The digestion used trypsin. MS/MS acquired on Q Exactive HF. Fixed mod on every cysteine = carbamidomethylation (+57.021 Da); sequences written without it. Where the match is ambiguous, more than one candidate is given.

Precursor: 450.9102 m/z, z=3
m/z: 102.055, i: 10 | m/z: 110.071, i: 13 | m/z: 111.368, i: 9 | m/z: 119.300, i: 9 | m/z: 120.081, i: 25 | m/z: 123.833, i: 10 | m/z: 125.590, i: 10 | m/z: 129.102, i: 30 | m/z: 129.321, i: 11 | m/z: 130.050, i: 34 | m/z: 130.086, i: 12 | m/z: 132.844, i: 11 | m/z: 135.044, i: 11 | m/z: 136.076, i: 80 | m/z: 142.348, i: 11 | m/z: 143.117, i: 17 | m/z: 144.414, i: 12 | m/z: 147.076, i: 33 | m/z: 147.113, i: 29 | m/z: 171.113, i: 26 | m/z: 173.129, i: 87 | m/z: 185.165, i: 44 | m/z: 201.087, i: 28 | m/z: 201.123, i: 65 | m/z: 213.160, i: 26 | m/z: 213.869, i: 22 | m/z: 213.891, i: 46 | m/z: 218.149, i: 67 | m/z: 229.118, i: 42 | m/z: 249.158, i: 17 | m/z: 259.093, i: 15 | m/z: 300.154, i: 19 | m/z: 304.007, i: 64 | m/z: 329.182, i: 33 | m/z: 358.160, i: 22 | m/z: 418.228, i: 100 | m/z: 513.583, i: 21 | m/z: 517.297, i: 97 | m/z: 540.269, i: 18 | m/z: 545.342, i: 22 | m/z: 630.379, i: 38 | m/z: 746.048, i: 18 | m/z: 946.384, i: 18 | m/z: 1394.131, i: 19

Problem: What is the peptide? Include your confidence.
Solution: SLVEEYLVAEAK, probability 99%

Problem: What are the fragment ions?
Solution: 102.06 = imm E | 129.10 = y1-H2O | 130.09 = y1-NH3 | 136.08 = imm Y | 143.12 = internal VA-CO | 147.11 = y1 | 171.11 = internal VA | 173.13 = a2 | 185.17 = internal LV-CO | 201.09 = internal AE | 201.12 = b2 | 213.16 = internal LV | 218.15 = y2 | 229.12 = internal VE | 259.09 = internal EE | 300.15 = internal VAE | 329.18 = y3-H2O | 358.16 = internal VEE | 418.23 = y4 | 517.30 = y5 | 540.27 = b5-H2O | 630.38 = y6

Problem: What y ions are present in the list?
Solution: y1, y2, y4, y5 and y6.

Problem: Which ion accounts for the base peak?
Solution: m/z 418.228 is due to y4, that is, the last 4 residues (AEAK), charge 1+.